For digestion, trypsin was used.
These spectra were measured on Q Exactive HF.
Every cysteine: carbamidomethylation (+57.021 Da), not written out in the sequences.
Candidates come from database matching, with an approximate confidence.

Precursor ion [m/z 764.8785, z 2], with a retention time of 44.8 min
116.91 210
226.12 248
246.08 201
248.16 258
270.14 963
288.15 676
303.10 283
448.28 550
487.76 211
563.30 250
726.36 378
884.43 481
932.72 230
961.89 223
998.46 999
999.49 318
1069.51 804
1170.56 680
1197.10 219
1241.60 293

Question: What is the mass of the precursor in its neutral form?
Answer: 1527.742 Da; that is (m/z − 1.00728) times 2.

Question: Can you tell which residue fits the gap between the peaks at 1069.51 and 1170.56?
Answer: For a gap of 101.05, the match is threonine (T), with residue mass 101.05.

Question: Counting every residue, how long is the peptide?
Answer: 15 residues in total.

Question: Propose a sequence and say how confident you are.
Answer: SSLATANSAYDSLTK [secure]

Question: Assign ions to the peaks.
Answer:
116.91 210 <n/a>
226.12 248 <n/a>
246.08 201 <n/a>
248.16 258 <y2>
270.14 963 <b3-H2O>
288.15 676 <b3>
303.10 283 <n/a>
448.28 550 <y4>
487.76 211 <n/a>
563.30 250 <y5>
726.36 378 <y6>
884.43 481 <y8>
932.72 230 <n/a>
961.89 223 <n/a>
998.46 999 <y9>
999.49 318 <n/a>
1069.51 804 <y10>
1170.56 680 <y11>
1197.10 219 <n/a>
1241.60 293 <y12>

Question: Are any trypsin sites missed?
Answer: The peptide contains none.

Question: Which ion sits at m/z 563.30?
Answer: m/z 563.30 is identified as y5, representing the last 5 residues (DSLTK), charge 1+.

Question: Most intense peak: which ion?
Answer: The peak at m/z 998.46 is y9: the last 9 residues (NSAYDSLTK), charge 1+.